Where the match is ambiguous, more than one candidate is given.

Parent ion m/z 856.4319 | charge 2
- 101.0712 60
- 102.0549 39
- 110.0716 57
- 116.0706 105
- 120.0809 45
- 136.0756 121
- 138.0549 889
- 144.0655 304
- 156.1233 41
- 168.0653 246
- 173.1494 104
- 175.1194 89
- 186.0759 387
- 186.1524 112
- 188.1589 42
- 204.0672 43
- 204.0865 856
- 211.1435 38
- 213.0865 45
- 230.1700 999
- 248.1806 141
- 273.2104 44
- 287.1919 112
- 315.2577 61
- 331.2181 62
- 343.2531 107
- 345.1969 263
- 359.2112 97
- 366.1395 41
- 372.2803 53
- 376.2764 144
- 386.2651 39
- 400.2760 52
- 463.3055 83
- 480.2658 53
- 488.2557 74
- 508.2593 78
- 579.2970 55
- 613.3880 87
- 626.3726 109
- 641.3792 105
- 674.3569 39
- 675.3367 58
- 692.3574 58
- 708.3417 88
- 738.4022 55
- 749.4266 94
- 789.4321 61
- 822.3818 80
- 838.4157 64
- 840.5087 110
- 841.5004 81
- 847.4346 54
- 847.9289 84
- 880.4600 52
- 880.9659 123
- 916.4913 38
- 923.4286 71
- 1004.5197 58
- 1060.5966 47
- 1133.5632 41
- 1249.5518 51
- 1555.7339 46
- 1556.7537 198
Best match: (+229.16)-DYAENTYYSK(+229.16) [very strong, 99%]
PTMs: a TMT 6/10/11-plex tag on the N-terminus and a TMT 6/10/11-plex tag on K10
Precursor mass error: -0.8 ppm
Intensity explained: 32%
Backbone bonds with an ion: 9 of 9
Taxon: Equus caballus
Observed mass: 1710.849 Da
Termini: one end was not made by the enzyme
Stretches of unproven order: none
Identified fragments: 230.1700: tag ion | 345.1969: b1 | 376.2764: y1 | 136.0756: Y immonium | 626.3726: y3 | 708.3417: b4 | 847.9289: parent-H2O++ isotope | 463.3055: y2 | 822.3818: b5 | 508.2593: b2 | 923.4286: b6 | 789.4321: y4 | 675.3367: y9-H2O++ | 1004.5197: y6 | 579.2970: b3 | 847.4346: parent-H2O++ | 480.2658: a2 | 1249.5518: b8 | 1133.5632: y7 | 102.0549: E immonium

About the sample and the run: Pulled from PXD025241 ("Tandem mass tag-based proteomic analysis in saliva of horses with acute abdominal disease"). The sample originates from Equus caballus. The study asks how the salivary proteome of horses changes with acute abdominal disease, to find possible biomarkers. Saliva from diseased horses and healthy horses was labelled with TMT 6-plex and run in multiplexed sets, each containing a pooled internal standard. Conditions of this sample: material: saliva; mixed conditions: acute abdominal disease and healthy horses with pooled internal standard. The enzyme used for digestion was trypsin. Analysis was carried out on Q Exactive Plus.